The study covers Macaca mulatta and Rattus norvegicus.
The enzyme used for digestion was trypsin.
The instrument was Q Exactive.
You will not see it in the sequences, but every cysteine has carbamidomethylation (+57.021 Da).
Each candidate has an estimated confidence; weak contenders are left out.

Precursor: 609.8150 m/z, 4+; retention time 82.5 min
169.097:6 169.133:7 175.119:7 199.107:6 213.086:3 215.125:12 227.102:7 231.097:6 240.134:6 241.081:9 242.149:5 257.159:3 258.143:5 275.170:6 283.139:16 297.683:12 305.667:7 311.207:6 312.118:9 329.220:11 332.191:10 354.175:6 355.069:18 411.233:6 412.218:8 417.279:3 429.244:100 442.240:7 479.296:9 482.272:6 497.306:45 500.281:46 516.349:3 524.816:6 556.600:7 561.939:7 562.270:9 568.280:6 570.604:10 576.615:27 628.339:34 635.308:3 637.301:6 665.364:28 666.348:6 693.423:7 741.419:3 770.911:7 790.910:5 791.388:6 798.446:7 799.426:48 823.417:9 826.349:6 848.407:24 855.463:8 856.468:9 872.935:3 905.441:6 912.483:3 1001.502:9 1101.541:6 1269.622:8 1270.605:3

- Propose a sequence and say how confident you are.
  KSLPAPVAQRPDS(ph)PGGGLQAPGQK
Assignment confidence: firm, 99%

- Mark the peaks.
  169.097 internal PA, 199.107 b2-NH3, 213.086 internal PD, 215.125 y4++, 242.149 internal LQ, 257.159 y2-H2O, 258.143 y2-NH3, 275.170 y2, 283.139 internal PGQ, 297.683 b6++, 311.207 b3-H2O, 329.220 b3, 332.191 y3, 354.175 internal QAPG, 411.233 y4-H2O, 412.218 y4-NH3, 429.244 y4, 479.296 b5-H2O, 497.306 b5, 500.281 y5, 524.816 b10++, 628.339 y6, 665.364 b13-H3PO4++, 693.423 b7, 741.419 y7, 770.911 b16-H3PO4++, 791.388 b15++, 798.446 y8, 799.426 b17-H3PO4++, 823.417 y17-H3PO4++, 848.407 b17++, 855.463 y9, 856.468 y9 13C, 912.483 y10